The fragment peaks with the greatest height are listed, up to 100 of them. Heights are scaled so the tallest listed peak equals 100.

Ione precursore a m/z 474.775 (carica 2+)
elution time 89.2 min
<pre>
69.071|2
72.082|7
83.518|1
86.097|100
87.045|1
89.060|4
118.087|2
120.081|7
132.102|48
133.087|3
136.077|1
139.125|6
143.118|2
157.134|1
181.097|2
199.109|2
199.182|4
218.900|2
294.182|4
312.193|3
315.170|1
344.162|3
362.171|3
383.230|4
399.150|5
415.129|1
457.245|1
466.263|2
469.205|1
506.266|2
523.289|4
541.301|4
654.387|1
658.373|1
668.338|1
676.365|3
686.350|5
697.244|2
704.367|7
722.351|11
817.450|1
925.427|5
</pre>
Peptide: TLPASAYII, leaning, 65%; else ITPQTYLI, doubtful, 25%; else TPLASAYII, doubtful, 10%
Measured neutral mass: 947.535 Da
Identified fragments for the leading candidate:
| m/z | ion |
|---|---|
| 86.097 | imm(L/I) |
| 132.102 | y1 |
| 136.077 | imm(Y) |
| 294.182 | b3-H2O |
| 312.193 | b3 |
| 383.230 | b4 |
| 466.263 | prec-NH3++ |
| 523.289 | b6-H2O |
| 541.301 | b6 |
| 676.365 | a7 |
| 686.350 | b7-H2O |
| 704.367 | b7 |
| 817.450 | b8 |

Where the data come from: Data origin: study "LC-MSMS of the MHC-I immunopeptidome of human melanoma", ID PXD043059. Origin (species): Homo sapiens. Sample conditions: extract: MHC class I immunoprecipitated peptides. The workflow contained no protease digestion step. Data were collected on orbitrap.